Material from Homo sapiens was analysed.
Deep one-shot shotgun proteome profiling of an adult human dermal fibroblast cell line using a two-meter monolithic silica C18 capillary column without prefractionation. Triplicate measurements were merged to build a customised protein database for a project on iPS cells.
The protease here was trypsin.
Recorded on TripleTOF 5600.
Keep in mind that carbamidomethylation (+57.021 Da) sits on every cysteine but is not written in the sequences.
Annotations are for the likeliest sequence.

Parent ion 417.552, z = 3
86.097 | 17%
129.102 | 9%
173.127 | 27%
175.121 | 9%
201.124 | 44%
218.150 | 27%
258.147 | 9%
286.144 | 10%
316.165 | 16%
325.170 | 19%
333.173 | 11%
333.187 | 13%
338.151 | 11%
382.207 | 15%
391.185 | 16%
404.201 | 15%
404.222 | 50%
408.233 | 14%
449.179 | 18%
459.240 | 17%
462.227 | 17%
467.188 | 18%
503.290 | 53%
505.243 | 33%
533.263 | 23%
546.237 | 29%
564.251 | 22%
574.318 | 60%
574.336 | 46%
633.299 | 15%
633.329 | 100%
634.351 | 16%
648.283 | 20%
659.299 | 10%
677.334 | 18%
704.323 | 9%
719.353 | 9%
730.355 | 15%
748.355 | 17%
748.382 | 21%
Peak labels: y2 (218.150) | y3 (333.173) | y4 (404.222) | y5 (503.290) | y6 (574.318) | b3 (338.151) | b4 (467.188) | b5 (564.251) | b6 (677.334) | b7 (748.355) | y1-H2O (129.102) | y2-NH3 (201.124) | b4-H2O (449.179) | b5-H2O (546.237) | b7-H2O (730.355) | int. VAD (286.144) | immonium L/I (86.097)
Likeliest peptide: EAHEPLAVADAK
Match confidence: 0.99
Modifications: none; Formula: C54H87N15O19; Monoisotopic mass: 1249.6303 Da; Explained intensity: 47%; Species: Homo sapiens; Neutral mass: 1249.634 Da; Order not fixed by the main ion series: E1-H3, A11-K12